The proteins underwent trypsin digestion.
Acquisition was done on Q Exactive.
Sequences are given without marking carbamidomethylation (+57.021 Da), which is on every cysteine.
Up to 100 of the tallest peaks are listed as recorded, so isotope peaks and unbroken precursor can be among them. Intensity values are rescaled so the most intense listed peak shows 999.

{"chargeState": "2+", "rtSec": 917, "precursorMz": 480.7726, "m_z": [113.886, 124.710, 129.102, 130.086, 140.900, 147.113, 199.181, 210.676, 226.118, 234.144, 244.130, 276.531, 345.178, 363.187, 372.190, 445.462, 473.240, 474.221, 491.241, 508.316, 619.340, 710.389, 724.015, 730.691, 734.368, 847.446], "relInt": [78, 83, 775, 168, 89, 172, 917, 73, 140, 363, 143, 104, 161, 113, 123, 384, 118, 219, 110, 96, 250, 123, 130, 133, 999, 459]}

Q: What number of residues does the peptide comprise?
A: Peptide length = 8 residues.

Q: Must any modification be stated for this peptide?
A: No reportable modification.

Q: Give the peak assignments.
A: 147.11 (y1 +K) | 234.14 (y2 +S) | 363.19 (y3 +E) | 491.24 (y4 +Q) | 619.34 (y5 +K) | 734.37 (y6 +D) | 847.45 (y7 +L) | 129.10 (y1-H2O) | 130.09 (y1-NH3) | 345.18 (y3-H2O) | 474.22 (y4-NH3) | 199.18 (a2) | 244.13 (int. DK) | 372.19 (int. DKQ)

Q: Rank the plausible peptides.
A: ILDKQESK (secure)

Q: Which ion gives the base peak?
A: The ion y6 accounts for m/z 734.368: the last 6 residues (DKQESK), charge 1+.

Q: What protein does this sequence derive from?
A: NAD-dependent epimerase/dehydratase family protein (gne, A0A0B7GSC4, Treponema phagedenis), residues 29 to 36.

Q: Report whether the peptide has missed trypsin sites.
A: 1 missed, following K4.